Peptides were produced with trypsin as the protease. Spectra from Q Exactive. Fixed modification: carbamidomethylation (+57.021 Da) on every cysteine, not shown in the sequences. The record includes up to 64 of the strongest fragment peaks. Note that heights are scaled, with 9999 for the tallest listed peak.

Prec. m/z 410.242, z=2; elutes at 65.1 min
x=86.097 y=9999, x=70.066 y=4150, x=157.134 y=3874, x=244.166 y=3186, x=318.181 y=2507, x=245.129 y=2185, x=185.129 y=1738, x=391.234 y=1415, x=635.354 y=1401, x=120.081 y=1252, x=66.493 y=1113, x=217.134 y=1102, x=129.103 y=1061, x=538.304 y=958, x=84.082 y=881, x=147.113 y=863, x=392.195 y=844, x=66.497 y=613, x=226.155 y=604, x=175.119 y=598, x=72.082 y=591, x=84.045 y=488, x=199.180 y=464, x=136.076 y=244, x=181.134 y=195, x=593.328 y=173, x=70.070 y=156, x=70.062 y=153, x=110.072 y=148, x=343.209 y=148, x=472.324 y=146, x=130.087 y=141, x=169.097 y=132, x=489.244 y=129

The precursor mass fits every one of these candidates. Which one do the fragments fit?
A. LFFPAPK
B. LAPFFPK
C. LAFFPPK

B.

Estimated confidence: 99%
Peak assignments: 70.066 -> imm P | 84.082 -> imm K-17 | 86.097 -> imm L/I | 120.081 -> imm F | 129.103 -> y1-18 | 130.087 -> y1-17 | 147.113 -> y1 | 157.134 -> a2 | 169.097 -> int. AP | 185.129 -> b2 | 217.134 -> int. PF-28 | 226.155 -> y2-18 | 244.166 -> y2 | 245.129 -> int. PF | 318.181 -> y5^2 | 391.234 -> y3 | 392.195 -> int. PFF | 538.304 -> y4 | 635.354 -> y5